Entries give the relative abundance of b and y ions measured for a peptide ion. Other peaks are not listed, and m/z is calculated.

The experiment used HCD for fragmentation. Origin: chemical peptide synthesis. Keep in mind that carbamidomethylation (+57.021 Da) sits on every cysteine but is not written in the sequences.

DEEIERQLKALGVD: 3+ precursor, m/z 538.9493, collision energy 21
134.0448;100 <y1>, 233.1132;6 <y2>
245.0768;41 <b2>, 290.1347;2 <y3>
374.1194;22 <b3>, 386.6772;3 <b6(2+)>
450.7065;4 <b7(2+)>, 487.2035;7 <b4>
500.3009;4 <y9(2+)>, 507.2485;2 <b8(2+)>
564.8222;19 <y10(2+)>, 571.2960;1 <b9(2+)>
602.3508;6 <y6>, 606.8146;3 <b10(2+)>
616.2460;3 <b5>, 621.3643;31 <y11(2+)>
663.3566;7 <b11(2+)>, 685.8856;98 <y12(2+)>
691.8674;53 <b12(2+)>, 715.4349;2 <y7>
741.4016;96 <b13(2+)>, 750.4069;2 <y13(2+)>
772.3472;3 <b6>, 900.4058;4 <b7>
1013.4898;23 <b8>

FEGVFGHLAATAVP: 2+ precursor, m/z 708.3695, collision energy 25
116.0706;100 <y1>, 215.1390;18 <y2>
277.1183;9 <b2>, 334.1397;4 <b3>
433.2082;4 <b4>, 479.7427;2 <b9(2+)>
515.2612;10 <b10(2+)>, 565.7851;32 <b11(2+)>
601.3036;57 <b12(2+)>, 650.8379;11 <b13(2+)>
774.3569;3 <b7>, 887.4410;6 <b8>
958.4781;9 <b9>, 1029.5153;11 <b10>
1130.5629;9 <b11>, 1201.6000;66 <b12>
1300.6685;74 <b13>

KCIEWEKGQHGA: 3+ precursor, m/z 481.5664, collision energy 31
147.0764;36 <y2>, 284.1353;53 <y3>
299.1588;21 <y6(2+)>, 402.2169;21 <b3>
456.7198;17 <y8(2+)>, 469.2154;100 <y5>
521.2410;19 <y9(2+)>, 531.2595;36 <b4>
577.7831;15 <y10(2+)>, 580.2819;43 <b9(2+)>
597.3104;100 <y6>, 648.8113;47 <b10(2+)>
657.7984;60 <y11(2+)>, 717.3389;28 <b5>
726.3529;36 <y7>, 846.3815;26 <b6>
912.4323;26 <y8>, 1041.4749;32 <y9>

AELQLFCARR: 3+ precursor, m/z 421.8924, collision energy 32
175.1190;15 <y1>, 201.0870;27 <b2>
281.6476;3 <y4(2+)>, 355.1818;14 <y5(2+)>
402.2572;2 <y3>, 411.7238;39 <y6(2+)>
475.7531;48 <y7(2+)>, 532.2951;100 <y8(2+)>
562.2878;3 <y4>, 596.8164;20 <y9(2+)>
709.3563;4 <y5>, 822.4403;3 <y6>

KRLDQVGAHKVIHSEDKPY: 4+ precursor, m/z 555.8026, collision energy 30
182.0812;80 <y1>, 279.1339;80 <y2>
370.7243;20 <b6(2+)>, 451.5701;20 <y11(3+)>
494.2563;40 <y13(3+)>, 494.9599;100 <b13(3+)>
503.2831;20 <b9(2+)>, 513.3143;20 <b4>
567.3306;20 <b10(2+)>, 605.3271;20 <b16(3+)>
608.3220;20 <y10(2+)>, 641.3729;10 <b5>
648.0255;60 <b17(3+)>, 676.8515;20 <y11(2+)>
712.3701;20 <y12(2+)>, 738.3304;40 <y6>
740.8808;50 <y13(2+)>

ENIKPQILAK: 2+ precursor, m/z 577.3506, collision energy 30
147.1128;21 <y1>, 218.1499;26 <y2>
244.0928;47 <b2>, 331.2340;11 <y3>
357.1768;11 <b3>, 399.2658;6 <y7(2+)>
412.2372;3 <b7(2+)>, 444.3181;5 <y4>
455.8078;6 <y8(2+)>, 468.7793;1 <b8(2+)>
485.2718;1 <b4>, 512.8293;14 <y9(2+)>
572.3766;2 <y5>, 669.4294;100 <y6>
710.3832;5 <b6>, 797.5244;31 <y7>
823.4672;13 <b7>, 910.6084;11 <y8>
936.5513;7 <b8>, 1007.5884;7 <b9>

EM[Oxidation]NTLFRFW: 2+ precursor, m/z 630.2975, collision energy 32
205.0972;31 <y1>, 277.0853;11 <b2>
352.1656;17 <y2>, 391.1282;6 <b3>
508.2667;40 <y3>, 655.3351;100 <y4>
768.4191;73 <y5>, 869.4669;34 <y6>
908.4294;6 <b7>, 983.5098;71 <y7>

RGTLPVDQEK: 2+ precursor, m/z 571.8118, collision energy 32
147.1128;39 <y1>, 263.1608;9 <b5(2+)>
276.1554;18 <y2>, 312.6950;2 <b6(2+)>
315.1775;3 <b3>, 370.2085;7 <b7(2+)>
404.2140;18 <y3>, 428.2616;47 <b4>
434.2378;1 <b8(2+)>, 498.7591;4 <b9(2+)>
519.2409;15 <y4>, 525.3143;2 <b5>
618.3093;2 <y5>, 624.3828;38 <b6>
715.3621;18 <y6>, 739.4097;100 <b7>
867.4683;31 <b8>, 986.5153;3 <y9>
996.5109;35 <b9>

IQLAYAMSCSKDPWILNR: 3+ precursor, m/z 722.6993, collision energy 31
175.1190;9 <y1>, 242.1499;86 <b2>
289.1619;7 <y2>, 355.2340;17 <b3>
399.7347;3 <y6(2+)>, 402.2459;18 <y3>
426.2711;4 <b4>, 457.2481;1 <y7(2+)>
515.3300;8 <y4>, 644.8270;5 <y10(2+)>
688.3430;15 <y11(2+)>, 701.4093;4 <y5>
753.8632;13 <y12(2+)>, 789.3818;24 <y13(2+)>
798.4621;100 <y6>, 870.9135;31 <y14(2+)>
906.4320;31 <y15(2+)>, 913.4890;17 <y7>
962.9741;48 <y16(2+)>, 1027.0033;5 <y17(2+)>
1041.5840;6 <y8>, 1288.6467;7 <y10>
1375.6787;9 <y11>, 1506.7192;4 <y12>

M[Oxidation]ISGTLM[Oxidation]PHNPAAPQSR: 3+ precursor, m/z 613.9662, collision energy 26
261.1267;22 <b2>, 348.1588;8 <b3>
487.2623;7 <y4>, 489.2492;2 <y9(2+)>
506.2279;2 <b5>, 537.7756;12 <y10(2+)>
558.2994;3 <y5>, 611.2933;6 <y11(2+)>
667.8353;5 <y12(2+)>, 718.3592;4 <y13(2+)>
726.3893;15 <y7>, 746.8699;24 <y14(2+)>
790.3859;100 <y15(2+)>, 840.4323;5 <y8>
846.9279;5 <y16(2+)>, 1074.5439;6 <y10>